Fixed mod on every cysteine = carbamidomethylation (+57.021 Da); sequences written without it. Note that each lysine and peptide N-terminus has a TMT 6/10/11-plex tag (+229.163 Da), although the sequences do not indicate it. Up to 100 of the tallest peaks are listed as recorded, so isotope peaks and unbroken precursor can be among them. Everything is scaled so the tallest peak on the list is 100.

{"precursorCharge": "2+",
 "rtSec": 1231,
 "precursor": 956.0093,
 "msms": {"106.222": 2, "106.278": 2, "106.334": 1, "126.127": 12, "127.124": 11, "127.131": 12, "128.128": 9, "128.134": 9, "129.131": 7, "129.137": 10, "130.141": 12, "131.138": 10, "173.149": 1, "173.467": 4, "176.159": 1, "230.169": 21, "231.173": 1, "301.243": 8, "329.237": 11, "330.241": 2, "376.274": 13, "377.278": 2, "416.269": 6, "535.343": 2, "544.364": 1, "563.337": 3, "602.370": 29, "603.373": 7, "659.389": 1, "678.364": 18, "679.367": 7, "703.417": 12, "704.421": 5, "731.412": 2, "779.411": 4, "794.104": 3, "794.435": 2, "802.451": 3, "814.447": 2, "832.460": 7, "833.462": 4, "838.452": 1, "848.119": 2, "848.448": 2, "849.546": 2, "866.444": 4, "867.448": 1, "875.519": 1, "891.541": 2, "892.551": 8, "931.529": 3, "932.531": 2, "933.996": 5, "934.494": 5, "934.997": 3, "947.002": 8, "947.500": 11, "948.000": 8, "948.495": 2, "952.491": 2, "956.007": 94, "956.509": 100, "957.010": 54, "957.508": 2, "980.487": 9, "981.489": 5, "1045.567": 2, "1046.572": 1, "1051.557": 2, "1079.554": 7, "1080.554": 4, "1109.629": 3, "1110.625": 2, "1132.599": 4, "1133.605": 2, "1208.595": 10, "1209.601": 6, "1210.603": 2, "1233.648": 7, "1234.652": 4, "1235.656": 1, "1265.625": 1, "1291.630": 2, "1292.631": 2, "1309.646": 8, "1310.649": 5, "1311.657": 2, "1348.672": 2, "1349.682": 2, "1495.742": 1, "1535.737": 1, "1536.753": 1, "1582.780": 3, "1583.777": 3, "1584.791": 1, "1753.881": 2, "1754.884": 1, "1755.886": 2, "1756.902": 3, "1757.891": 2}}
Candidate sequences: {"VSFDTSNVETPEK": "99%"}
Modified residues: only the fixed ones; Calculated monoisotopic mass: 1910.0039 Da; Bond coverage: 11 of 12; Protein match: Nucleoporin NUP145 (NUP145, G0SAK3); Residues: 768-780; Organism: Chaetomium thermophilum; Stretches of unproven order: P11-E12
Peaks accounted for: 956.509 = p^2 isotope, 956.007 = p^2, 957.010 = p^2 2nd isotope, 602.370 = y3, 230.169 = cleaved tag, 678.364 = b4, 376.274 = y1, 127.131 = tag reporter, 703.417 = y4, 126.127 = tag reporter, 130.141 = tag reporter, 947.500 = p-NH3^2, 329.237 = b1, 127.124 = tag reporter, 1208.595 = b9, 131.138 = tag reporter, 129.137 = tag reporter, 980.487 = b7, 128.134 = tag reporter, 128.128 = tag reporter, 948.000 = p-NH3^2 isotope, 301.243 = a1, 1309.646 = b10, 947.002 = p-H2O^2, 832.460 = y5, 129.131 = tag reporter, 1079.554 = b8, 603.373 = y3 isotope, 679.367 = b4 isotope, 1233.648 = y9, 416.269 = b2, 1209.601 = b9 isotope, 981.489 = b7 isotope, 704.421 = y4 isotope, 1310.649 = b10 isotope, 1234.652 = y9 isotope, 779.411 = b5, 1132.599 = y8, 833.462 = y5 isotope, 866.444 = b6, 1080.554 = b8 isotope, 931.529 = y6, 1583.777 = y12 isotope, 563.337 = b3, 1582.780 = y12, 1045.567 = y7, 957.508 = p^2 3rd isotope, 1348.672 = y10, 1051.557 = a8, 535.343 = a3, 948.495 = p-NH3^2 2nd isotope, 377.278 = y1 isotope, 932.531 = y6 isotope, 1133.605 = y8 isotope, 1210.603 = b9 2nd isotope, 1291.630 = b10-H2O, 952.491 = a7, 1349.682 = y10 isotope, 330.241 = b1 isotope, 1311.657 = b10 2nd isotope, 814.447 = y5-H2O, 1292.631 = b10-H2O isotope, 231.173 = cleaved tag isotope, 1046.572 = y7 isotope, 1495.742 = y11, 1535.737 = b12, 1536.753 = b12 isotope, 1584.791 = y12 2nd isotope, 1235.656 = y9 2nd isotope, 838.452 = a6, 867.448 = b6 isotope

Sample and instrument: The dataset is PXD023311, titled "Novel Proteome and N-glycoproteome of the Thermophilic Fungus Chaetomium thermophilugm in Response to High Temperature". The analysed material came from Thermochaetoides thermophila. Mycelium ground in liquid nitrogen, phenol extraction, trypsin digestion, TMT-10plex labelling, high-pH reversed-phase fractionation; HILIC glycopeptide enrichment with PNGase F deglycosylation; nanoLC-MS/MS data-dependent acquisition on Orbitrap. Experimental condition: strain: CGMCC 3.17990; material: mycelium; medium: CCM medium; time: 3 days growth; temperature: 30, 50 and 55 °C mixed in one TMT set; fraction: 11. Enzyme: trypsin. The instrument in this experiment was Q Exactive Plus; ions were fragmented by HCD.